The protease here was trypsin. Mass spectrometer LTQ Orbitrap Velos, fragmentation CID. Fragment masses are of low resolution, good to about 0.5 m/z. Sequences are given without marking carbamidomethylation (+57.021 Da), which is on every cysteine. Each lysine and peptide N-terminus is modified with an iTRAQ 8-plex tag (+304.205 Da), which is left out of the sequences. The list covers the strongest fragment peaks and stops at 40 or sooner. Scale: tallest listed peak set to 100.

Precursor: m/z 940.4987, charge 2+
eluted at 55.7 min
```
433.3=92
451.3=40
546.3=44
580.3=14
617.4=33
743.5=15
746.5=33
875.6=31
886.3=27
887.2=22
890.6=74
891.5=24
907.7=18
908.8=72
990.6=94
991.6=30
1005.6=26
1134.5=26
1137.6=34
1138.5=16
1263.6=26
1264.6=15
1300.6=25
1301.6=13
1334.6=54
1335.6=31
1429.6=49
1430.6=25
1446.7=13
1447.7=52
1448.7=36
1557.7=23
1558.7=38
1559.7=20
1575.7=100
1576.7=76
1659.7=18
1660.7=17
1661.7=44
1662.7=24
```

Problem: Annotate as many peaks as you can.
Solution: 451.3 is y1 | 580.3 is y2 | 743.5 is y3 | 890.6 is y4 | 1005.6 is y5 | 1134.5 is y6 | 1263.6 is y7 | 1334.6 is y8 | 1447.7 is y9 | 433.3 is b1 | 546.3 is b2 | 617.4 is b3 | 746.5 is b4 | 875.6 is b5 | 990.6 is b6 | 1137.6 is b7 | 1300.6 is b8 | 1429.6 is b9 | 891.5 is y4 13C | 991.6 is b6 13C | 1138.5 is b7 13C | 1264.6 is y7 13C | 1301.6 is b8 13C | 1335.6 is y8 13C | 1430.6 is b9 13C | 1448.7 is y9 13C

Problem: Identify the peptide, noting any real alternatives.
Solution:
1. QIAEEDFYEK, 99%